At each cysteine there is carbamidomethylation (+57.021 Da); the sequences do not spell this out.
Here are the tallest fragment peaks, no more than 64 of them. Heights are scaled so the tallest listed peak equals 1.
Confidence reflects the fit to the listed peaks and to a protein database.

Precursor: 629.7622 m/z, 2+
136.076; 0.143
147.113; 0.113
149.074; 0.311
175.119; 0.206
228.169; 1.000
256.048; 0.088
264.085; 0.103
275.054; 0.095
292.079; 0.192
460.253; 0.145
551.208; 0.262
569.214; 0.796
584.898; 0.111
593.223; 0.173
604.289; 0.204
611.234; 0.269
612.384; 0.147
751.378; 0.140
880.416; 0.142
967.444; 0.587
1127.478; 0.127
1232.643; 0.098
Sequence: MCSEYQNQAK, firm
PTMs: only the fixed ones; Formula: C50H79N15O19S2; Bond coverage: 6 of 9; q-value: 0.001; Species: Equus caballus
Fragment ions: imm. Y = 136.076; y1 = 147.113; a2 = 264.085; b2 = 292.079; y4 = 460.253; y6 = 751.378; y7 = 880.416; y8 = 967.444; y9 = 1127.478

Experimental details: The sample is from Equus caballus. Paired proteomic comparison of seminal plasma and spermatozoa fractions obtained from the same ejaculates of adult stallions. The aim is to compare abundance-based functional specialization between the two semen compartments. Sample conditions: material: spermatozoa (semen pellet). Protease used: trypsin. Recorded with HCD fragmentation (instrument: Q Exactive HF).